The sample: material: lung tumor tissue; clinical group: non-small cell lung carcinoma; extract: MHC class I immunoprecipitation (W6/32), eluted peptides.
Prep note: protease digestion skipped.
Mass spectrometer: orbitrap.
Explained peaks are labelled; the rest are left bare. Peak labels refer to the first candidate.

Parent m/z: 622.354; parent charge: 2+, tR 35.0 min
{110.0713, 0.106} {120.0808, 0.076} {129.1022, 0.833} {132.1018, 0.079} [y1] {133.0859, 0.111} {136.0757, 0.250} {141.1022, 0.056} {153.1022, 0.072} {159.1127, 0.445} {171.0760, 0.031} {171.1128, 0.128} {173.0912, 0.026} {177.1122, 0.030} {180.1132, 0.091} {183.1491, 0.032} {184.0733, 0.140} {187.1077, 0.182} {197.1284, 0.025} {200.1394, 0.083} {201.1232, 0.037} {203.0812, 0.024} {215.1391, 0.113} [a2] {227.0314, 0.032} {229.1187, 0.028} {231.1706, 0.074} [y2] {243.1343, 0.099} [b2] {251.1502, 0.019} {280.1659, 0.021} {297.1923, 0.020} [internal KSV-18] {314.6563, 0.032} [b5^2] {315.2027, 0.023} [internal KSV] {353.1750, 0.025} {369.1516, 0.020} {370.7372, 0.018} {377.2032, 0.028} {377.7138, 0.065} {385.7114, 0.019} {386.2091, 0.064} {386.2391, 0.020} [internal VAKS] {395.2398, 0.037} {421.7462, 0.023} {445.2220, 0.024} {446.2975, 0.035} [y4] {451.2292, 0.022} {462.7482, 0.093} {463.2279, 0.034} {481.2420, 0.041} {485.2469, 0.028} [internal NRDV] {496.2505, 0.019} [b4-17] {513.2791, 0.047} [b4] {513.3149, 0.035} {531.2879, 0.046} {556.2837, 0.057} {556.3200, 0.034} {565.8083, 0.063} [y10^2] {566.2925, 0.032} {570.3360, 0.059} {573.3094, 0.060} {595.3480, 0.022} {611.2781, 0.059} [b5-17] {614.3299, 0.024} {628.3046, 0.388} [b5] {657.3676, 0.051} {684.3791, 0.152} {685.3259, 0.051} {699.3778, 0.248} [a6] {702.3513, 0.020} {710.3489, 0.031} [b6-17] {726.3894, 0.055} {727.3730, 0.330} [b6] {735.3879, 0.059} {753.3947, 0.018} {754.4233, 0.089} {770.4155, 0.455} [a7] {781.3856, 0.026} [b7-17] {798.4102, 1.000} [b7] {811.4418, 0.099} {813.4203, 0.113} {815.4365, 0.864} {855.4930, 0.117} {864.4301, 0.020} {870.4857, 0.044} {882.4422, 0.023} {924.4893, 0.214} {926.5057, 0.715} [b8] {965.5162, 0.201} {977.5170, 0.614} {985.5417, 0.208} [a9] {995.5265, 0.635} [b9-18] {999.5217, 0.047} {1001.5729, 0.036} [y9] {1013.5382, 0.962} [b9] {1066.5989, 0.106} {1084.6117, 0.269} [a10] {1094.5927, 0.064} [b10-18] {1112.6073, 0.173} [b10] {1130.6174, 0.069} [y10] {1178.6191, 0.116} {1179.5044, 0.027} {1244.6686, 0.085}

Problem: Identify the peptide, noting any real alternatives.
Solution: IENRDVAKSVL (confident)

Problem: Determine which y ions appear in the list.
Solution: y1, y2, y4, y9 and y10.

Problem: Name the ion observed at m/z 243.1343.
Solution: m/z 243.1343 is due to b2, that is, the first 2 residues (IE), charge 1+.